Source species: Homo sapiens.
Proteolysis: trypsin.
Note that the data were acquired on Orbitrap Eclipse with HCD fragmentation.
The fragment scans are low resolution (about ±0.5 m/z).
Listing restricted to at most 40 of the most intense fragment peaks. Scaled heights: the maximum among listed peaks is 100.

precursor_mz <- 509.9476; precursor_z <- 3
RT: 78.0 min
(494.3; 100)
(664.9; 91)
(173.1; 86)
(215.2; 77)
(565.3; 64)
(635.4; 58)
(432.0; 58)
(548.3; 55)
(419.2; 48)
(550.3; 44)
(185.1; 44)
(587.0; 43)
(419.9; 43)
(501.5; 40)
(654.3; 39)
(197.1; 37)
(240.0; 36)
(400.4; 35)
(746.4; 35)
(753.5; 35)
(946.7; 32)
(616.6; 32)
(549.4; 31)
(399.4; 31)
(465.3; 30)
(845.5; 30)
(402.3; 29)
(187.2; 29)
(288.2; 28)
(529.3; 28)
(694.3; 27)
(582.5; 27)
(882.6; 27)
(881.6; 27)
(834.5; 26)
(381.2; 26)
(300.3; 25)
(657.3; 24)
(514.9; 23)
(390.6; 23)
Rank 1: ITTLAFQVHDGLGR 0.99
Share of listed intensity explained: 24% | Cleavages seen: 7 of 13 | Source protein: Membrane-bound glycerophospholipid O-acyltransferase 1 (MBOAT1, Q6ZNC8) | Protein positions: 149-162 | Taxon: Homo sapiens | Measured neutral mass: 1526.821 Da | Residues whose order the peaks leave open: I1-T2, T3-L4, H9-D10, G11-R14
Peak annotations: y4 at 402.3, y6 at 654.3, y7 at 753.5, y8 at 881.6, y9 2+ at 514.9, y10 2+ at 550.3, y12 2+ at 657.3, b2 at 215.2, b2-H2O at 197.1, a2 at 187.2, a3 at 288.2